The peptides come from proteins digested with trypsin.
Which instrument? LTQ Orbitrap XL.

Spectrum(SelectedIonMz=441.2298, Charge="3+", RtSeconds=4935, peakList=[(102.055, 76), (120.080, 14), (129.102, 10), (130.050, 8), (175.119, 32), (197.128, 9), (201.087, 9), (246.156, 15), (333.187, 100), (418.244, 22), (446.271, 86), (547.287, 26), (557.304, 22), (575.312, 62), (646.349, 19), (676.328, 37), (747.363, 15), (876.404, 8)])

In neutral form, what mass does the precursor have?
Result 1320.668 Da; calc: (m/z − 1.00728) × 3.

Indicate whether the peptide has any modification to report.
Modifications to report: none.

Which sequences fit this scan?
#1 KAAFEEAELSAR, 0.99

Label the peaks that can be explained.
102.055 E immonium
120.080 F immonium
175.119 y1
201.087 int. EA
246.156 y2
333.187 y3
418.244 b4
446.271 y4
547.287 b5
557.304 y5-H2O
575.312 y5
646.349 y6
676.328 b6
747.363 b7
876.404 b8

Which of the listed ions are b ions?
b4, b5, b6, b7 and b8.

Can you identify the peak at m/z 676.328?
m/z 676.328 corresponds to b6, i.e. the first 6 residues (KAAFEE), charge 1+.